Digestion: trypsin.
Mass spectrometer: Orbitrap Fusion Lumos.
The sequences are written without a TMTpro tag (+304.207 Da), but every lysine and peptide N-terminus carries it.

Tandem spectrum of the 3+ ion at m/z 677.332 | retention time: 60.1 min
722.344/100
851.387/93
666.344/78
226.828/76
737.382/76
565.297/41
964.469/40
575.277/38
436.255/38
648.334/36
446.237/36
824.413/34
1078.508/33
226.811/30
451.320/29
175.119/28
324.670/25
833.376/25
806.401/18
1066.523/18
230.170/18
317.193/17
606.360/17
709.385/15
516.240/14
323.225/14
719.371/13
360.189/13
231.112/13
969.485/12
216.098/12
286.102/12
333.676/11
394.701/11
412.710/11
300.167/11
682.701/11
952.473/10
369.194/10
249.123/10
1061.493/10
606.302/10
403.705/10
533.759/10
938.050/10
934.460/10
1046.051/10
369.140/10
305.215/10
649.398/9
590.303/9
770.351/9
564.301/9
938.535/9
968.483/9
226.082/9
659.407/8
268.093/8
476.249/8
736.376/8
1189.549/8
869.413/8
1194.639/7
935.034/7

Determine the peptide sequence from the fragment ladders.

The uncharged mass of the precursor at m/z 677.332 (3+) is 2028.974 Da.

y ions read from the C-terminal end; the starting point is water plus a proton (19.018):
y1 175.119: +156.101 = R
y3 317.193: +142.074 = tentatively A + A
y4 446.237: +129.044 = E
y5 575.277: +129.040 = E
y6 722.344: +147.067 = F
y7 851.387: +129.043 = E
y8 964.469: +113.082 = L/I
y9 1078.508: +114.039 = N
Mass difference, last y ion to MH+: 951.47 = an unassigned stretch

From a start of one proton (1.007), the b ions read from the N-terminal end:
b1 436.255: +435.248 = M with the terminal +304.21
b2 565.297: +129.042 = E
b3 666.344: +101.047 = T
b4 737.382: +71.038 = A
b5 824.413: +87.031 = S
b6 952.473: +128.060 = Q
b7 1066.523: +114.050 = N

From these steps alone: METASQNLEFEE[142.074 Da]R. Mass does not tell L from I, so L stands for either.

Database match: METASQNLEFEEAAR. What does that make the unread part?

Gap 142.074 -> AA (142.074)
The peptide's calculated mass is 2028.975 Da.

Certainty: firm
Peak identities: 175.119 (y1); 216.098 (int. SQ); 300.167 (y3-17); 305.215 (whole tag); 317.193 (y3); 436.255 (b1); 446.237 (y4); 565.297 (b2); 575.277 (y5); 648.334 (b3-18); 666.344 (b3); 709.385 (a4); 719.371 (b4-18); 722.344 (y6); 737.382 (b4); 806.401 (b5-18); 824.413 (b5); 833.376 (y7-18); 851.387 (y7); 934.460 (b6-18); 952.473 (b6); 964.469 (y8); 1061.493 (y9-17); 1066.523 (b7); 1078.508 (y9); 1189.549 (y10-17)